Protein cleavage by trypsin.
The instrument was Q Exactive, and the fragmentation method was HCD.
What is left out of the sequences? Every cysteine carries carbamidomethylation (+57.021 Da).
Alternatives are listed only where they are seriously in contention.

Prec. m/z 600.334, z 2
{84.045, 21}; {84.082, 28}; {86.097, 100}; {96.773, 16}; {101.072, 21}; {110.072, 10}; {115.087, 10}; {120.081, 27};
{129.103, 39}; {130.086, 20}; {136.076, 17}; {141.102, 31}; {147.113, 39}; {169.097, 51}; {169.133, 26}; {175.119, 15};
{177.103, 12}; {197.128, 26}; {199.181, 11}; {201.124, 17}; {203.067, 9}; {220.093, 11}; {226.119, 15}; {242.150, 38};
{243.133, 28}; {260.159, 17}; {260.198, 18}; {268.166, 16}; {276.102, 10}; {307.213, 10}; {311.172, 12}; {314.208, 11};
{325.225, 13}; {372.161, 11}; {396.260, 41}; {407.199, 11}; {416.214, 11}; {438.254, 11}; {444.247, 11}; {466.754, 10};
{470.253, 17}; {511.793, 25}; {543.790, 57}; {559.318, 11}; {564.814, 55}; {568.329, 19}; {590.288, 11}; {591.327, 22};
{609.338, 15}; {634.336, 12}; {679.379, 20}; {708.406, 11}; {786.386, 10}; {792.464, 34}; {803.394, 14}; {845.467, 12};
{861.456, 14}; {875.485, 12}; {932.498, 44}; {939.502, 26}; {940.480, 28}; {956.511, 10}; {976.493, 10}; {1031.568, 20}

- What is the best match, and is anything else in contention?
  APVSHVWYLK
Confidence: 99%

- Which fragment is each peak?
  84.082 is Imm-K-NH3, 86.097 is Imm-L/I, 110.072 is Imm-H, 129.103 is y1-H2O, 130.086 is y1-NH3, 136.076 is Imm-Y, 141.102 is a2, 147.113 is y1, 169.097 is b2, 260.198 is y2, 268.166 is b3, 466.754 is y7^2+, 564.814 is y9^2+, 591.327 is b6, 609.338 is y4, 708.406 is y5, 845.467 is y6, 932.498 is y7, 1031.568 is y8

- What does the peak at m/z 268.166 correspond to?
  That's b3 at m/z 268.166, in other words the first 3 residues (APV), charge 1+.